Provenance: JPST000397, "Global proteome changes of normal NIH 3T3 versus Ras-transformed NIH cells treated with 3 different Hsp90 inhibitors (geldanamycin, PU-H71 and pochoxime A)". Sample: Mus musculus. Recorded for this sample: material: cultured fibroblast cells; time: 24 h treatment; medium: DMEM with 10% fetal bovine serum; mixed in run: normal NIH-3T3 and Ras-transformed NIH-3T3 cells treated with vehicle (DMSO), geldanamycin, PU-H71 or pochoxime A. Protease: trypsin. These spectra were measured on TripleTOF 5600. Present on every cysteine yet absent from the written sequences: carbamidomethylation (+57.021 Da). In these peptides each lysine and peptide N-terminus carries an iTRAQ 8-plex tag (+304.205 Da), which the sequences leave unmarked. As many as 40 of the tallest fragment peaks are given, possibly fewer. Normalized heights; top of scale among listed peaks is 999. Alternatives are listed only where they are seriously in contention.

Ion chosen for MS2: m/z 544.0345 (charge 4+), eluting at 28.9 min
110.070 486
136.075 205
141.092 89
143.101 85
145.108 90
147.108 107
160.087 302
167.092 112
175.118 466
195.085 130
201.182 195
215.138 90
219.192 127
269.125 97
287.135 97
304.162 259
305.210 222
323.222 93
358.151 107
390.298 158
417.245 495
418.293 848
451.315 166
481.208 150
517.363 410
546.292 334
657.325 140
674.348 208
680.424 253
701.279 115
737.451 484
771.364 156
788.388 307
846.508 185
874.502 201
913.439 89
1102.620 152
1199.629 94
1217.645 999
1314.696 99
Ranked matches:
1. IVYGHLDDPANQEIER - 0.99
Modifications: only the fixed ones; Monoisotopic mass: 2172.1118 Da; Mass error: -1.3 ppm; Share of listed intensity explained: 81%; Backbone bonds with an ion: 14 of 15; Source protein: Aconitate hydratase, mitochondrial (Aco2, Q99KI0); Precursor neutral mass: 2172.109 Da; Order not shown by the fragments: L6-D7
Peaks accounted for: 175.118 = y1; 304.162 = y2; 417.245 = y3; 546.292 = y4; 674.348 = y5; 788.388 = y6; 418.293 = b1; 517.363 = b2; 680.424 = b3; 737.451 = b4; 874.502 = b5; 1102.620 = b7; 1217.645 = b8; 1314.696 = b9; 287.135 = y2-NH3; 657.325 = y5-NH3; 771.364 = y6-NH3; 1199.629 = b8-H2O; 390.298 = a1; 846.508 = a5; 167.092 = internal GH-CO; 195.085 = internal GH; 358.151 = internal YGH; 110.070 = imm. H; 136.075 = imm. Y; 305.210 = whole tag